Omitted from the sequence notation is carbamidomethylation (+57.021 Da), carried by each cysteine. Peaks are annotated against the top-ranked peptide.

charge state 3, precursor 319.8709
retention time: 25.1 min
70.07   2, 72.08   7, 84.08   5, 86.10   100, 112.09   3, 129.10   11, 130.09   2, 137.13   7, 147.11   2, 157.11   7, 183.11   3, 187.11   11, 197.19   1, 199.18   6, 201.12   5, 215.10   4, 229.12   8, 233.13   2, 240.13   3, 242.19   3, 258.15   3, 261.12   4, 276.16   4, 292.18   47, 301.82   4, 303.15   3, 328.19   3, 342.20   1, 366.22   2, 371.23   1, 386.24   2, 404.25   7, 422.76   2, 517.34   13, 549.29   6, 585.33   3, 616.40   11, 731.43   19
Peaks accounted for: 147.11 = y1 +K | 276.16 = y2 +E | 404.25 = y3 +K | 517.34 = y4 +L | 616.40 = y5 +V | 731.43 = y6 +D | 366.22 = y6^2+ | 422.76 = y7^2+ +I | 342.20 = b3 +IID | 129.10 = y1-H2O | 130.09 = y1-NH3 | 258.15 = y2-H2O | 386.24 = y3-H2O | 199.18 = a2 | 187.11 = int DV-CO | 201.12 = int ID-CO | 215.10 = int DV | 229.12 = int ID | 242.19 = int LK | 328.19 = int IDV | 371.23 = int LKE | 72.08 = immonium V | 84.08 = immonium K-NH3 | 86.10 = immonium L/I
Shortlist:
1. IIDVLKEK, very high
Modified residues: none
Theoretical neutral mass: 956.5906 Da
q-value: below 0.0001
Protein: Uncharacterized protein (SMACR_02159, A0A8S8ZXK8)
Species: Sordaria macrospora
Stretches of unproven order: none

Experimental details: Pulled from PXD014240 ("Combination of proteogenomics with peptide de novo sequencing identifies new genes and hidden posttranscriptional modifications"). Derived from Sordaria macrospora. Conditions of this sample: strain: R19027 (wild type); genotype: wild type; genome: PRJNA391581; material: mycelium; time: 7 days; medium: BMM liquid medium; method: trypsin digestion, pH 8. The peptides result from digestion with trypsin.